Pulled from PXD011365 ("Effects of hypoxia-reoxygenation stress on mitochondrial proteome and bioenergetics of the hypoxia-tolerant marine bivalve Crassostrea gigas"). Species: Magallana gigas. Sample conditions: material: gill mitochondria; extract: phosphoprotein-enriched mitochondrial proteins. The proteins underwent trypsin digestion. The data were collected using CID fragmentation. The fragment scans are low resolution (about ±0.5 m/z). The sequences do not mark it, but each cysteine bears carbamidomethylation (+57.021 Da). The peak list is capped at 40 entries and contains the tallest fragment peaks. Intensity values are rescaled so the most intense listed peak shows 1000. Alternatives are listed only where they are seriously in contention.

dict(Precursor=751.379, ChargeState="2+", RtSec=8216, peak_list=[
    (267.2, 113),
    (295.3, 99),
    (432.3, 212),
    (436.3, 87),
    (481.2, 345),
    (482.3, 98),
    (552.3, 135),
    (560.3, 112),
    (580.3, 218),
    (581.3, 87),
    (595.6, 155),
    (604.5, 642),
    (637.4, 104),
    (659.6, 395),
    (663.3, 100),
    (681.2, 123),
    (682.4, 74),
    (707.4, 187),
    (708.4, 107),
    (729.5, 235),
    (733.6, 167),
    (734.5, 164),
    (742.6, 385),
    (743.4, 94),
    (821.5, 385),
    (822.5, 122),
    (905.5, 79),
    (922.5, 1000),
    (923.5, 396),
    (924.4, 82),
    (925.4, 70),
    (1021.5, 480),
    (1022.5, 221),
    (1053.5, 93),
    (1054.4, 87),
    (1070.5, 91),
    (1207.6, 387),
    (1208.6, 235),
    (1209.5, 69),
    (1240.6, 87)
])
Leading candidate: FFWVTNFQGLDK, probability 99%
Mods: none
Intensity explained: 79%
Source protein: Fibronectin type-III domain-containing protein (A0A8W8LP00)
Taxon: Magallana gigas
Ion assignments:
432.3 → y4
560.3 → y5 +Q
707.4 → y6 +F
821.5 → y7 +N
922.5 → y8 +T
1021.5 → y9 +V
1207.6 → y10 +W
604.5 → y10++
295.3 → b2 +FF
481.2 → b3 +W
580.3 → b4 +V
681.2 → b5 +T
1070.5 → b8 +NFQ
1240.6 → b10 +GL
905.5 → y8-NH3
663.3 → b5-H2O
1053.5 → b8-NH3
267.2 → a2
552.3 → a4
742.6 → prec-H2O++
482.3 → b3 iso1
581.3 → b4 iso1
708.4 → y6 iso1
822.5 → y7 iso1
923.5 → y8 iso1
1022.5 → y9 iso1
1208.6 → y10 iso1